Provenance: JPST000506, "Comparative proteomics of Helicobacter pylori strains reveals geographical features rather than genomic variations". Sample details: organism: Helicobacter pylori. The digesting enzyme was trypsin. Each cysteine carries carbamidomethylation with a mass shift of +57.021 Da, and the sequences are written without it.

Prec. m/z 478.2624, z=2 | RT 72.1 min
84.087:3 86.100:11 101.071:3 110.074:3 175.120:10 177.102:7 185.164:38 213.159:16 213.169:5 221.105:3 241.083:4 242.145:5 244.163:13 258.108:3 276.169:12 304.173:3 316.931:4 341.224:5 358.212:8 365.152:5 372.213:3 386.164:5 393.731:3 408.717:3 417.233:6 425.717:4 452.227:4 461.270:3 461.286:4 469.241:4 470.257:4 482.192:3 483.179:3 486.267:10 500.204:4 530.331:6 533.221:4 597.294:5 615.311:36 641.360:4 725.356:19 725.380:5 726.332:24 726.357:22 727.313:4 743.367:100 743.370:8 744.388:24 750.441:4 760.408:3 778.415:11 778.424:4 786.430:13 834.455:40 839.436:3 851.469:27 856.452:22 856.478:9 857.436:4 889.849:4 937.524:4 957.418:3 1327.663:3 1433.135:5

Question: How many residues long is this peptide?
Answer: 8 residues in total.

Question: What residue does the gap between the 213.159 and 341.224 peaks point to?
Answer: The spacing of 128.065 matches glutamine (Q), whose residue mass is 128.059.

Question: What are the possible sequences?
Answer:
* VLQEQNPK	99%

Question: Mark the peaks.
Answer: imm Q (101.071) | a2 (185.164) | b2 (213.159) | y2 (244.163) | internal QE (258.108) | b3 (341.224) | y3 (358.212) | internal QEQ (386.164) | y4-NH3 (469.241) | b4 (470.257) | y4 (486.267) | y5-H2O (597.294) | y5 (615.311) | y6-H2O (725.356) | y6-NH3 (726.332) | y6 (743.367) | y7-NH3 (839.436) | y7 (856.452)

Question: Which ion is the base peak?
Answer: The ion observed at m/z 743.367 is y6. It represents the last 6 residues (QEQNPK), charge 1+.

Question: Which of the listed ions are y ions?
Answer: y2, y3, y4, y5, y6 and y7.